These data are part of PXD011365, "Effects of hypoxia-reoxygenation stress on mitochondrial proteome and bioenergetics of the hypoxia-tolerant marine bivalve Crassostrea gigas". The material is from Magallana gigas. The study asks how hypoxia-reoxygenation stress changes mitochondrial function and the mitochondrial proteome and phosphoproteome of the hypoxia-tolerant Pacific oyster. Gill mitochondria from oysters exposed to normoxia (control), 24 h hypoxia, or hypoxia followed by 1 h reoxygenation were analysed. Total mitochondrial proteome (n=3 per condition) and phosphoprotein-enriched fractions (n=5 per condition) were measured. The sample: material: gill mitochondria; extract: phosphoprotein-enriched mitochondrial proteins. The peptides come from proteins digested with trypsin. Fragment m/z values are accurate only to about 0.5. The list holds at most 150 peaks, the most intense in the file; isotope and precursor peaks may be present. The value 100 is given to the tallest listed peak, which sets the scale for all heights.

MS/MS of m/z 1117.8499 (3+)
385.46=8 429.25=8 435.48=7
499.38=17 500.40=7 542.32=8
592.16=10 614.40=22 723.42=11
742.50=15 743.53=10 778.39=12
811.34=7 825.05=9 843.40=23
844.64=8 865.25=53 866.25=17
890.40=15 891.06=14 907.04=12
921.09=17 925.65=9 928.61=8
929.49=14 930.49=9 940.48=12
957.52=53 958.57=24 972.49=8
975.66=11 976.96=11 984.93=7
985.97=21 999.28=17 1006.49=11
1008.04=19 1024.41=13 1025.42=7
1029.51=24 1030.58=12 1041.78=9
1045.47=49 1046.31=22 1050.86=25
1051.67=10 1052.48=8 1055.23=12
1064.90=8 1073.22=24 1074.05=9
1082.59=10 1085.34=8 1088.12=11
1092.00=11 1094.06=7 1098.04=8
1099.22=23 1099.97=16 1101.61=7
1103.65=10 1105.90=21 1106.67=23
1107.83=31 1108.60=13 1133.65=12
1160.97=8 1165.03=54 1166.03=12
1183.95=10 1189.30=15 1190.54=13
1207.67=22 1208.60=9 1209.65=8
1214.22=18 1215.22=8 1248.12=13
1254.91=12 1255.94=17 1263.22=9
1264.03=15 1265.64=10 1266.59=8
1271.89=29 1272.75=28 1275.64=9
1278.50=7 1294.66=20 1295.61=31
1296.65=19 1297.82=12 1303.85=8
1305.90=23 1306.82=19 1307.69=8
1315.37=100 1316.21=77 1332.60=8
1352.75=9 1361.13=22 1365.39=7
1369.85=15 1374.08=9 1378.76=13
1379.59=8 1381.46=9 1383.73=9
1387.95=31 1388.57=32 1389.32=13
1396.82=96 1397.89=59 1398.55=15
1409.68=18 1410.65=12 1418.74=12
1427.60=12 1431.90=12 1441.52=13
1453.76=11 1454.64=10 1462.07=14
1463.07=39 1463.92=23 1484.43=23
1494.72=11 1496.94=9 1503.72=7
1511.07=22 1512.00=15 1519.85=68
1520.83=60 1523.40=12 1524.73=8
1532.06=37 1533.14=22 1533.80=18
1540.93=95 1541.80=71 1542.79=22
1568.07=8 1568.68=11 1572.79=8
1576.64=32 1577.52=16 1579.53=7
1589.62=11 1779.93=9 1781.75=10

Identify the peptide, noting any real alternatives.
SLIDMYSDVLDELERYDSSYNTQDNLPR
P(correct): 99%

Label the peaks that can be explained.
429.25 b4; 499.38 y4; 500.40 y4+i; 614.40 y5; 723.42 b6; 742.50 y6; 843.40 y7; 865.25 y14^2; 890.40 b15^2; 929.49 y15^2; 940.48 y8-17; 957.52 y8; 958.57 y8+i; 985.97 y16^2; 1006.49 b9-18; 1024.41 b9; 1025.42 b9+i; 1029.51 b17^2; 1073.22 b18^2; 1107.83 y18^2 or b19-18^2; 1165.03 y19^2; 1207.67 y10; 1208.60 y10+i; 1214.22 y20^2; 1271.89 y21^2; 1294.66 y11; 1315.37 y22^2; 1369.85 b23^2; 1396.82 y23^2; 1409.68 y12; 1410.65 y12+i; 1462.07 y24^2; 1484.43 b25^2; 1494.72 b13; 1519.85 y25^2; 1540.93 b26^2; 1572.79 y13; 1576.64 y26^2; 1779.93 b15

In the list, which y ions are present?
y4, y5, y6, y7, y8, y10, y11, y12, y13, y14, y15, y16, y19, y20, y21, y22, y23, y24, y25 and y26.

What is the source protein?
Dynamin-like GTPase OPA1, mitochondrial (CGI_10012557, K1QAA1), residues 295 to 322 (other genes whose proteins hold it: 2).